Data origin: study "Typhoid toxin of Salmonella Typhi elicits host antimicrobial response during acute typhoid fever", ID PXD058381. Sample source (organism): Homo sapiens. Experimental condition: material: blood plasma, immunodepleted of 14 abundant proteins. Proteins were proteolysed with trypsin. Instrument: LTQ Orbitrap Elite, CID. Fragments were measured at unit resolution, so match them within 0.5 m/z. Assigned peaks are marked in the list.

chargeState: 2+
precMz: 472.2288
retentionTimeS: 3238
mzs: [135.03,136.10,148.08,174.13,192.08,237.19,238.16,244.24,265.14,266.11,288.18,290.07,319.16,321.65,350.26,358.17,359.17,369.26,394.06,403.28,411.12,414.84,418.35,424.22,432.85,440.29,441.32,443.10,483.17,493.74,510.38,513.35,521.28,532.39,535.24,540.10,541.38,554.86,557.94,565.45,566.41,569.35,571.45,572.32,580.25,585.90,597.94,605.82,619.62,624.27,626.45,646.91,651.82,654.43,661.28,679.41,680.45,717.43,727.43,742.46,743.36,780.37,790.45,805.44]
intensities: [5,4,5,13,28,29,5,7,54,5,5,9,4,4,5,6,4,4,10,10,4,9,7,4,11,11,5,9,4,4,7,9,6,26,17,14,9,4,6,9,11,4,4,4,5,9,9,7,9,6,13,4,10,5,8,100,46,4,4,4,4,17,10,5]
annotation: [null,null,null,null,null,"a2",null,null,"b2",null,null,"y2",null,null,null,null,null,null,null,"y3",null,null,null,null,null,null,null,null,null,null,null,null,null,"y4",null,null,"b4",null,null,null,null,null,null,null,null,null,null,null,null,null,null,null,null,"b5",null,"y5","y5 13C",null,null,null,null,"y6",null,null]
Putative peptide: YTFELS(+27.99)R (90%)
Formula: C43H62N10O14 | Calculated mass: 942.4447 Da | Error: -1.7 ppm | Intensity explained: 44% | Cleavages seen: 5 of 6 | Order not fixed by the main ion series: S6-R7